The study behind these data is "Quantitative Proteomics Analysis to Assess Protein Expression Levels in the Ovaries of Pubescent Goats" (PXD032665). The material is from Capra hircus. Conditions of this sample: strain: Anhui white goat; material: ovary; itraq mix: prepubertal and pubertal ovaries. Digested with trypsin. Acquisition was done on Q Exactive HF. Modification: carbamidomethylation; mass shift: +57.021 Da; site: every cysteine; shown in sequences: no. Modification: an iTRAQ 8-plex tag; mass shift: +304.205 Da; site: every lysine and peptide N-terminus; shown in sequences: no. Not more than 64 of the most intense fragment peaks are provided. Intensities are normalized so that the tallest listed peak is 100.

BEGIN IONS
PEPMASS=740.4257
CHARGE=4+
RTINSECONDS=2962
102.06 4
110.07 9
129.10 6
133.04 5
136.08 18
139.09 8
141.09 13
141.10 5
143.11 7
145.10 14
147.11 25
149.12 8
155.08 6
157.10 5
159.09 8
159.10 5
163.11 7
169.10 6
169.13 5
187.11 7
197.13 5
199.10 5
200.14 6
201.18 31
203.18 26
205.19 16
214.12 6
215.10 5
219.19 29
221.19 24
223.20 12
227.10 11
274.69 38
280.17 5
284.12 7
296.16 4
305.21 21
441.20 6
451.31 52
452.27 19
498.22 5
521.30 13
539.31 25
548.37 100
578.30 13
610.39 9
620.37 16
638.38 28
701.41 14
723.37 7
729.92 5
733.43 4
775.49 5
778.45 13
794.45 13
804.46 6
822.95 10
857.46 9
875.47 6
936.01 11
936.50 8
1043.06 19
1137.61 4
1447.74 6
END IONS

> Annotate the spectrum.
[(451.31, "y1+ +K"), (548.37, "y2+ +P"), (274.69, "y2++"), (775.49, "y4+ +NL"), (452.27, "b1+ +F"), (539.31, "b2+ +S"), (638.38, "b3+ +V"), (701.41, "b7++"), (729.92, "b8++ +G"), (794.45, "b9++ +E"), (822.95, "b10++ +G"), (936.01, "b12++ +PE"), (1043.06, "b14++ +VD"), (521.30, "b2-H2O+"), (620.37, "b3-H2O+"), (804.46, "b5-H2O+"), (610.39, "a3+"), (155.08, "int GP"), (169.10, "int SV-H2O"), (169.13, "int VP-CO"), (187.11, "int SV"), (197.13, "int VP"), (199.10, "int PE-CO"), (214.12, "int VN"), (215.10, "int VD"), (227.10, "int PE"), (284.12, "int EGP"), (441.20, "int PEVD"), (102.06, "Imm-E"), (305.21, "tag ion")]

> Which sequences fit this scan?
FSVPSFKGEGPEVDVNLPK
Match confidence: fairly confident

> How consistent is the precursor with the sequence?
Since the calculated m/z is 740.4230, the error works out to +3.6 ppm.

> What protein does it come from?
AHNAK nucleoprotein (AHNAK, A0A452EQJ4), residues 2306 to 2324; the same sequence is also encoded elsewhere (other genes: 1).

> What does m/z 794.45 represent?
m/z 794.45 is labelled b9++, which refers to the first 9 residues (FSVPSFKGE), charge 2+.

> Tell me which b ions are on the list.
b1, b2, b3, b7, b8, b9, b10, b12 and b14.